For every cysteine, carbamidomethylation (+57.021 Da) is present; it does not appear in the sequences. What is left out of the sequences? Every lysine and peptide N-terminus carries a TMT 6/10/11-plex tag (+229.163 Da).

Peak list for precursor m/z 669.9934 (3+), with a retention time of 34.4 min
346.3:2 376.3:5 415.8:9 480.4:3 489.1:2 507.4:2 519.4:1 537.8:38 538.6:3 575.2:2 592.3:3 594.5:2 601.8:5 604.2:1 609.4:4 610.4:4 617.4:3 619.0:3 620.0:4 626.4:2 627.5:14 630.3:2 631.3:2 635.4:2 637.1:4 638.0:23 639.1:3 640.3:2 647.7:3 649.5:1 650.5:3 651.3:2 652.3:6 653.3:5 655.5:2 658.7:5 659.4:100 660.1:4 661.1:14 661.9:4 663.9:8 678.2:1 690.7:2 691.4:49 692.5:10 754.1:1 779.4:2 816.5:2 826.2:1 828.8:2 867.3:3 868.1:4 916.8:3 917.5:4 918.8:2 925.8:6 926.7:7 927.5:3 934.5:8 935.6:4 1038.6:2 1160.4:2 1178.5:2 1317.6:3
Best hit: AEREDEDQDPSMK [near certain, 99%]
Mods: only the fixed ones; Mass error: -1.8 ppm; Explained intensity: 58%; Cleavages seen: 8 of 12; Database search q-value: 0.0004; Source protein: Kinesin-like protein KIF13B (KIF13B, Q9NQT8); Location: 551-563; Protein's organism: Homo sapiens
Ions assigned: y4++ at 346.3, y1 at 376.3, b5++ at 415.8, b6++ at 480.4, y2 at 507.4, b7++ at 537.8, y3 at 594.5, b8++ at 601.8, b9++ at 659.4, y4 at 691.4, y4 13C at 692.5, y6-NH3 at 917.5, y6 at 934.5, y6 13C at 935.6, y8 at 1178.5, b9 at 1317.6

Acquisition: Sample from Homo sapiens. Protease used: trypsin. Data were collected with CID fragmentation on Orbitrap Fusion Lumos. Low-resolution MS/MS; allow 0.5 m/z on fragment masses.